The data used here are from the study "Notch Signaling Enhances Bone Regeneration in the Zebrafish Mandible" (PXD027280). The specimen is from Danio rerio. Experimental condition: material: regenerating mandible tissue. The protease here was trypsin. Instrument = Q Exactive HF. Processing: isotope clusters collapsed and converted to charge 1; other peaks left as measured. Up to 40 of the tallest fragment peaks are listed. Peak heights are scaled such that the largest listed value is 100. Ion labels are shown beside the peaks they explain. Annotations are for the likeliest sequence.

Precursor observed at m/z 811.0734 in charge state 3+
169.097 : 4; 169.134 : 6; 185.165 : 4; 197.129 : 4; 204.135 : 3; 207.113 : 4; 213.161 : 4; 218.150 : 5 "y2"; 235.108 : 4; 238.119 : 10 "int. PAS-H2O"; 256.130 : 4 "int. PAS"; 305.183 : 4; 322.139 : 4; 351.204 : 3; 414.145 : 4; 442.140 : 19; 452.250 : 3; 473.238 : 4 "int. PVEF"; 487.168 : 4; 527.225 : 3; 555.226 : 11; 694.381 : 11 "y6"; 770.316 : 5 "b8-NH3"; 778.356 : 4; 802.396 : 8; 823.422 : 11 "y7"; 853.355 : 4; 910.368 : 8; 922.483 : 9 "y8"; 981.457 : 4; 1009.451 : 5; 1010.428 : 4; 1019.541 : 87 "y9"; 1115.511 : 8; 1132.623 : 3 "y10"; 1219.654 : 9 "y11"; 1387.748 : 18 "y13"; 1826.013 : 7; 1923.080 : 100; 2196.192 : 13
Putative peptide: C[Carbamidomethyl]SGPGLNTTGVPASLPVEFTIDAK (confidence 90%)
Modifications: carbamidomethylation on C1
Calculated mass: 2430.2101 Da
Share of listed intensity explained: 41%
Cleavages seen: 8 of 23
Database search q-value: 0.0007
Protein: Filamin-A isoform X1 (flna, A0A8M3AYA1)
Residues: 1460-1483
Taxon: Danio rerio
Observed mass: 2430.198 Da
Stretches of unproven order: C1-V11, P12-A13, F19-D22, A23-K24